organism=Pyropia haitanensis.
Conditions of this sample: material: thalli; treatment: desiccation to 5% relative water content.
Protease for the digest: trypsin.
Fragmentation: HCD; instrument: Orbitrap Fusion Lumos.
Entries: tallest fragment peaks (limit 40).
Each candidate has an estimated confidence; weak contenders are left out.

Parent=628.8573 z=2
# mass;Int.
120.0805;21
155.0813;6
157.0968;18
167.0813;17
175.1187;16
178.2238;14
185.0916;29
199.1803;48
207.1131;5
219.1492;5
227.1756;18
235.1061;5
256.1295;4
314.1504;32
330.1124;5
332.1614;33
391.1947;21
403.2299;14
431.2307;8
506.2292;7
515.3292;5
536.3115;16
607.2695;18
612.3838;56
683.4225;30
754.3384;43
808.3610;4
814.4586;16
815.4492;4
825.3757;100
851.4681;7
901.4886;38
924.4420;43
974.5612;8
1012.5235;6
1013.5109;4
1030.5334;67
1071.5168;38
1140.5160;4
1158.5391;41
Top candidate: LIESMAPGIIGR (99%)
Modifications: none
Formula: C55H97N15O16S
Calculated mass: 1255.6958 Da
Backbone bonds with an ion: 7 of 11
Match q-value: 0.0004
Observed mass: 1255.700 Da
Annotation: 175.1187 y_1, 515.3292 y_5, 612.3838 y_6, 683.4225 y_7, 814.4586 y_8, 901.4886 y_9, 1030.5334 y_10, 227.1756 b_2, 1012.5235 y_10-H2O, 1013.5109 y_10-NH3, 199.1803 a_2